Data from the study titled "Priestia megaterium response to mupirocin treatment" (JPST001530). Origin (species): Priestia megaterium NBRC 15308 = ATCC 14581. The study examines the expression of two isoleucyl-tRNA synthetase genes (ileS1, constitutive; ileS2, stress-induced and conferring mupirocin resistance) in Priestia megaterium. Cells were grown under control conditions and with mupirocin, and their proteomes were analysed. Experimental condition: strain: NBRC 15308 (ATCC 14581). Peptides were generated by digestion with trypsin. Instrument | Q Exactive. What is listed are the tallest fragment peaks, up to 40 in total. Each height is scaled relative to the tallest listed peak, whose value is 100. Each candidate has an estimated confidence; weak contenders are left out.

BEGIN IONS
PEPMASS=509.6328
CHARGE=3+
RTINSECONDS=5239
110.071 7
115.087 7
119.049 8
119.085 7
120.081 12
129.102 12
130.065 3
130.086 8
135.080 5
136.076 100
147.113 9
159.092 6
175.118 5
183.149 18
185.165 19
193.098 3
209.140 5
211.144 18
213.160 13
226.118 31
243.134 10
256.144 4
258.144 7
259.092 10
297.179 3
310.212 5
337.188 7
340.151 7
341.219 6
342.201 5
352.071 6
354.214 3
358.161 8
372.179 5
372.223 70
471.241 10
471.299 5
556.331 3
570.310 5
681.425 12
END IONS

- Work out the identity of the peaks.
  129.102 is y1-H2O+, 130.086 is y1-NH3+, 136.076 is imm(Y), 147.113 is y1+, 183.149 is int. PL-CO, 185.165 is a2+, 211.144 is int. PL, 213.160 is b2+, 226.118 is int. PQ, 243.134 is int. LE, 258.144 is y2-NH3+, 259.092 is int. EE, 310.212 is int. PLV, 340.151 is int. EEV-H2O, 341.219 is y6++, 342.201 is b3+, 354.214 is y3-H2O+, 358.161 is int. EEV, 372.223 is y3+, 471.241 is b4+, 471.299 is y4+, 570.310 is b5+, 681.425 is y6+

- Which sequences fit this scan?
  VLEEVIYPLVPQK
Conf.: 99%
Alternatives: nothing close

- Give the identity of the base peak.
  At m/z 136.076 the ion is imm(Y), which denotes the immonium ion of tyrosine.

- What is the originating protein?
  glucose 1-dehydrogenase [NAD(P)(+)] (BG04_4709, A0A0B6ANG4), residues 209 to 221; the same sequence is also encoded elsewhere (other genes: 1).

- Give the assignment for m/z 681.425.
  m/z: 681.425 | Ion: y6+ | Description: the last 6 residues (PLVPQK), charge 1+

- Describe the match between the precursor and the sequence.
  Theoretical m/z = 509.6325, thus error = +0.6 ppm.